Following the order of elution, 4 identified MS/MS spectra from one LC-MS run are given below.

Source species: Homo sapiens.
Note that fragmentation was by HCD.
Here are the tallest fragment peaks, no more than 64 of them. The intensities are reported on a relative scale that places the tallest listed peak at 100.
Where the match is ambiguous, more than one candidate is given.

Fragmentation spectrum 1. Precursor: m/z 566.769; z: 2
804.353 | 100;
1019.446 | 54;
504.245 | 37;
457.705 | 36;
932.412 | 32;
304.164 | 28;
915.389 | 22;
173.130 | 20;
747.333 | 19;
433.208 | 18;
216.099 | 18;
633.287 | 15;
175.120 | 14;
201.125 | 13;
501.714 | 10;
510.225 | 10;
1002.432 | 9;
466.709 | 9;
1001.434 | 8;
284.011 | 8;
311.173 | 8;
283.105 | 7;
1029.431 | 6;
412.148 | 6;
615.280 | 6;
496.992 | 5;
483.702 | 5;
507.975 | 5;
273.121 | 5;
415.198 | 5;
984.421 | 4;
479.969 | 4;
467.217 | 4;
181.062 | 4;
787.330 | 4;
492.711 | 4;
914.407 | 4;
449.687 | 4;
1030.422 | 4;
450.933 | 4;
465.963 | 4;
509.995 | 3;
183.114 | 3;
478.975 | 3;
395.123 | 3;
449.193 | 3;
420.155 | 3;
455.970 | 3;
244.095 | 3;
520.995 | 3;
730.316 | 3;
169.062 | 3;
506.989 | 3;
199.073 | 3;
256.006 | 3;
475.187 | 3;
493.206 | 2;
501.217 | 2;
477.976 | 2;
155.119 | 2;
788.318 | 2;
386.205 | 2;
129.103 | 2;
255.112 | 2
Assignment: ISQGNEAEER
Confidence: 99%
Share of listed intensity explained: 80% | Taxon: Homo sapiens | Precursor neutral mass: 1131.523 Da
Peak assignments:
* 175.120 = y1
* 304.164 = y2
* 433.208 = y3
* 504.245 = y4
* 633.287 = y5
* 747.333 = y6
* 804.353 = y7
* 932.412 = y8
* 466.709 = y8^2
* 1019.446 = y9
* 510.225 = y9^2
* 201.125 = b2
* 386.205 = b4
* 415.198 = y3-H2O
* 615.280 = y5-H2O
* 787.330 = y7-NH3
* 914.407 = y8-H2O
* 915.389 = y8-NH3
* 457.705 = y8-H2O^2
* 1001.434 = y9-H2O
* 501.217 = y9-H2O^2
* 501.714 = y9-NH3^2
* 183.114 = b2-H2O
* 311.173 = b3-H2O
* 173.130 = a2
* 216.099 = SQ internal
* 244.095 = NE internal
* 255.112 = SQG-H2O internal
* 273.121 = SQG internal
* 1002.432 = y9-H2O iso1

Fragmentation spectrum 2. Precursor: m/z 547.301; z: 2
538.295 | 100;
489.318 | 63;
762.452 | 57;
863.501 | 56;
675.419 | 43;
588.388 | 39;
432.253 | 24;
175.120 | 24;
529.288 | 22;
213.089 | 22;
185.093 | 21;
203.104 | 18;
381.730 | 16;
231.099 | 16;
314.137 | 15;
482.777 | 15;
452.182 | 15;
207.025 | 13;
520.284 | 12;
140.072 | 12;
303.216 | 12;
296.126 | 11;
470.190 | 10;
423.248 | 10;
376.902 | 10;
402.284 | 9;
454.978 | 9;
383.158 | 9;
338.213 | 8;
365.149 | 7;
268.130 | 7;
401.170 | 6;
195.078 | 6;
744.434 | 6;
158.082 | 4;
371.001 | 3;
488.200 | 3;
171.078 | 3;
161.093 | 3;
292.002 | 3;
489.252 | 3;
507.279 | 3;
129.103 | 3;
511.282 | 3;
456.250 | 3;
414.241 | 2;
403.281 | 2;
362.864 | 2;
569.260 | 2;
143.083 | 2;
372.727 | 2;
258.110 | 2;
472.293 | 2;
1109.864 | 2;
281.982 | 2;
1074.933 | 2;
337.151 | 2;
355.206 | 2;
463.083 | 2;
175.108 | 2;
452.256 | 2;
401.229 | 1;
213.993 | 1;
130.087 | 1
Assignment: ETTSSVSVKR
Confidence: 99%
Share of listed intensity explained: 72% | Taxon: Homo sapiens | Precursor neutral mass: 1092.587 Da
Peak assignments:
* 175.120 = y1
* 303.216 = y2
* 402.284 = y3
* 489.318 = y4
* 588.388 = y5
* 675.419 = y6
* 338.213 = y6^2
* 762.452 = y7
* 381.730 = y7^2
* 863.501 = y8
* 432.253 = y8^2
* 482.777 = y9^2
* 231.099 = b2
* 472.293 = y4-NH3
* 744.434 = y7-H2O
* 372.727 = y7-H2O^2
* 423.248 = y8-H2O^2
* 213.089 = b2-H2O
* 314.137 = b3-H2O
* 401.170 = b4-H2O
* 488.200 = b5-H2O
* 203.104 = a2
* 538.295 = p-H2O^2

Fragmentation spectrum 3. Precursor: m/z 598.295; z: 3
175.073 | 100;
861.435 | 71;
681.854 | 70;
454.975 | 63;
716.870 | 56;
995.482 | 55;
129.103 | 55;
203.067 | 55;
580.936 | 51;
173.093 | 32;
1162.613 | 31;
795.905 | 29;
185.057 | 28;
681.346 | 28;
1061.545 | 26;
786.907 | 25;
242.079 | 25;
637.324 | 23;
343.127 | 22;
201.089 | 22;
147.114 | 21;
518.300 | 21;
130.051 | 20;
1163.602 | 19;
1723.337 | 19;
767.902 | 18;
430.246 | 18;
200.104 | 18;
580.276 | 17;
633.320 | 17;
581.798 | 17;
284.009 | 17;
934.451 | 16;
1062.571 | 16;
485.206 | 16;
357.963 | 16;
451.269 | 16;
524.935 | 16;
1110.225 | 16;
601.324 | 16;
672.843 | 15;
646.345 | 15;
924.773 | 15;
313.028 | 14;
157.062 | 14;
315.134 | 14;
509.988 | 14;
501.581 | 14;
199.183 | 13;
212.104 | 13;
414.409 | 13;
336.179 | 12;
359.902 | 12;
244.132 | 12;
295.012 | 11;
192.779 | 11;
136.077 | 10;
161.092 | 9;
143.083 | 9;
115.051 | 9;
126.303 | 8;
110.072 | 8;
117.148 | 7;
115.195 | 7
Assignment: DSGTAAQTSLDIDKNEK
Confidence: 99%
Share of listed intensity explained: 50% | Taxon: Homo sapiens | Precursor neutral mass: 1791.863 Da
Peak assignments:
* 147.114 = y1
* 518.300 = y4
* 633.320 = y5
* 861.435 = y7
* 1061.545 = y9
* 1162.613 = y10
* 581.798 = y10^2
* 681.346 = y12^2
* 716.870 = y13^2
* 795.905 = y15^2
* 203.067 = b2
* 129.103 = y1-H2O
* 637.324 = y11-NH3^2
* 672.843 = y12-NH3^2
* 786.907 = y15-H2O^2
* 185.057 = b2-H2O
* 242.079 = b3-H2O
* 343.127 = b4-H2O
* 485.206 = b6-H2O
* 175.073 = a2
* 143.083 = AA internal
* 173.093 = TA internal
* 200.104 = AQ internal
* 244.132 = DK internal

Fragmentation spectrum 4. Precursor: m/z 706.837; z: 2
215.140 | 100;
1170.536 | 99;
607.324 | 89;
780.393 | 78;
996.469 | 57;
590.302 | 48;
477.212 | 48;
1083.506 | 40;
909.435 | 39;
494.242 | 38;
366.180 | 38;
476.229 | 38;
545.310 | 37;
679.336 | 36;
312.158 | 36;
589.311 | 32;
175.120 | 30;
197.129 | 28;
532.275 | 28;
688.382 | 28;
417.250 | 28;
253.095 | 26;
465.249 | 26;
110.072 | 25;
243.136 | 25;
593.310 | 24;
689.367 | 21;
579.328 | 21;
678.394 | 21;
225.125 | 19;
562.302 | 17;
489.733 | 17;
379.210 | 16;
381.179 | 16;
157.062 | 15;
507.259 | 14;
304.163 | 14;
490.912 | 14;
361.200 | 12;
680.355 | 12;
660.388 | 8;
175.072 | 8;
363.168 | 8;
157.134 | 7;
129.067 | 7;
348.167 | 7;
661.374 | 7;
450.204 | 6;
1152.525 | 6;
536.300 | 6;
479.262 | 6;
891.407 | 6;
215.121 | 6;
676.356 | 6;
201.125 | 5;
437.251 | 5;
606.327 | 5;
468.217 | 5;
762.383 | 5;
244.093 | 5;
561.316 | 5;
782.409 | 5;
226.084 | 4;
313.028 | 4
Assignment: Q[+0.9840]LSSSETFDLER
Confidence: 99%
Share of listed intensity explained: 44% | Taxon: Homo sapiens | Precursor neutral mass: 1411.659 Da
Peak assignments:
* 175.120 = y1
* 304.163 = y2
* 417.250 = y3
* 532.275 = y4
* 780.393 = y6
* 909.435 = y7
* 996.469 = y8
* 1083.506 = y9
* 1170.536 = y10
* 243.136 = b2
* 762.383 = y6-H2O
* 489.733 = y8-H2O^2
* 1152.525 = y10-H2O
* 225.125 = b2-H2O
* 312.158 = b3-H2O
* 215.140 = a2
* 157.062 = SS-H2O internal
* 175.072 = SS internal
* 201.125 = LS internal